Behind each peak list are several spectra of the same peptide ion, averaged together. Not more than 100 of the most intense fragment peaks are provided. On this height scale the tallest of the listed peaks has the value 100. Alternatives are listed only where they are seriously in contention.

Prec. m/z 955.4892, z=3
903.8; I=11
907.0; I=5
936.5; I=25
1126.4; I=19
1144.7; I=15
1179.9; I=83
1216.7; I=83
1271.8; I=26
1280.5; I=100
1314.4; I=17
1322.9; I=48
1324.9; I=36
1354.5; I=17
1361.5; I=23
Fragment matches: 1179.9 -> y19++, 1126.4 -> b19++
Possible peptides:
#1 (+304.21)-AMPNTLMFRPADGN(+0.98)ETAGAYK(+304.21) | 0.30
#2 (+304.21)-AMPN(+0.98)TLMFRPADGNETAGAYK(+304.21) | 0.30
#3 other | 0.40
The doubt is over which residue is modified.

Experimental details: Source species: Arabidopsis thaliana. Fragmentation technique: CID. The fragment scans are low resolution (about ±0.5 m/z).